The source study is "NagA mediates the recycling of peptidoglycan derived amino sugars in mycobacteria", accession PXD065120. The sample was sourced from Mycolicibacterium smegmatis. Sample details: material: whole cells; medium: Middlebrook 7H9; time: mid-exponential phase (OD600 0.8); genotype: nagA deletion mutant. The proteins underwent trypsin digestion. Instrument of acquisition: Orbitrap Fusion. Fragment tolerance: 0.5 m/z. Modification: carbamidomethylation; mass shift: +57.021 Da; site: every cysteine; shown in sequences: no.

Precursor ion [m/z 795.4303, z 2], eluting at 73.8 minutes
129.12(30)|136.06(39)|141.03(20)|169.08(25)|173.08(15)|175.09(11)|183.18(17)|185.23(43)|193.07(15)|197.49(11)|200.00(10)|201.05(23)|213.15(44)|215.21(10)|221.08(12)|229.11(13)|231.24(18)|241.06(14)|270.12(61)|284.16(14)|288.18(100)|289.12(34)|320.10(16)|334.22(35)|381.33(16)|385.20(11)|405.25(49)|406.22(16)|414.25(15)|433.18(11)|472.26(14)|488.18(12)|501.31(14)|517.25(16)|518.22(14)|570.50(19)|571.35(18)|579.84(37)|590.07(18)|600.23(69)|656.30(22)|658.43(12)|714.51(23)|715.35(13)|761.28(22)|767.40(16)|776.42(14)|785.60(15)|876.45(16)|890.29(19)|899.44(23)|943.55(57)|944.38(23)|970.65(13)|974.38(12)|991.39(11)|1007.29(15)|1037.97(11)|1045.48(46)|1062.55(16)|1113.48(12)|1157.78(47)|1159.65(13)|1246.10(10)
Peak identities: 175.09 (y1) | 288.18 (y2) | 714.51 (y6) | 785.60 (y7) | 943.55 (y9) | 472.26 (y9++) | 1157.78 (y11) | 213.15 (b2) | 270.12 (b3) | 433.18 (b4) | 876.45 (b9) | 991.39 (b10) | 385.20 (y3-H2O) | 767.40 (y7-H2O) | 185.23 (a2) | 405.25 (a4) | 136.06 (Y immonium) | 715.35 (y6 M+1) | 944.38 (y9 M+1)
Plausible peptides:
1. LVGYITGTADPVDIR | firm
Calculated mass: 1588.8461 Da
Intensity explained: 41%
Backbone bonds with an ion: 9 of 14
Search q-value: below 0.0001
Neutral mass: 1588.846 Da